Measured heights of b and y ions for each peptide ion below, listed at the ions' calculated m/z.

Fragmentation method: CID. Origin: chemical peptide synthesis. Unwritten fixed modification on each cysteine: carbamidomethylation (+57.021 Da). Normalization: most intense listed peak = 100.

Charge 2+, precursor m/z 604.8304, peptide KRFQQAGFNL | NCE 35
- 246.145 15 <y2>
- 285.203 10 <b2>
- 380.217 2 <b6(2+)>
- 393.213 5 <y3>
- 408.727 7 <b7(2+)>
- 432.272 9 <b3>
- 450.235 3 <y4>
- 482.262 31 <b8(2+)>
- 521.272 14 <y5>
- 539.283 100 <b9(2+)>
- 560.330 33 <b4>
- 649.330 6 <y6>
- 688.389 37 <b5>
- 759.426 41 <b6>
- 777.389 2 <y7>
- 816.448 25 <b7>
- 924.457 7 <y8>
- 963.516 45 <b8>
- 1077.559 1 <b9>
- 1080.558 12 <y9>

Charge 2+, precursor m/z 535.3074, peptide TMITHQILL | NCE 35
- 233.095 8 <b2>
- 245.186 32 <y2>
- 312.197 1 <y5(2+)>
- 346.180 2 <b3>
- 356.676 2 <b6(2+)>
- 358.270 1 <y3>
- 362.721 1 <y6(2+)>
- 413.218 26 <b7(2+)>
- 419.263 4 <y7(2+)>
- 447.227 8 <b4>
- 469.760 100 <b8(2+)>
- 486.329 3 <y4>
- 584.286 2 <b5>
- 623.388 2 <y5>
- 712.345 4 <b6>
- 724.435 8 <y6>
- 825.429 81 <b7>
- 837.519 18 <y7>
- 938.513 34 <b8>
- 968.560 1 <y8>

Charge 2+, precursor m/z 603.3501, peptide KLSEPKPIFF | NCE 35
- 242.186 16 <b2>
- 278.160 1 <b5(2+)>
- 313.155 52 <y2>
- 329.218 6 <b3>
- 342.208 1 <b6(2+)>
- 374.723 1 <y6(2+)>
- 426.239 1 <y3>
- 439.245 1 <y7(2+)>
- 447.276 8 <b8(2+)>
- 458.261 52 <b4>
- 520.811 100 <b9(2+)>
- 523.292 36 <y4>
- 539.303 2 <y9(2+)>
- 555.314 7 <b5>
- 651.386 3 <y5>
- 683.409 37 <b6>
- 748.439 78 <y6>
- 780.461 3 <b7>
- 877.482 7 <y7>
- 893.545 76 <b8>
- 964.514 73 <y8>
- 1040.614 18 <b9>
- 1077.598 51 <y9>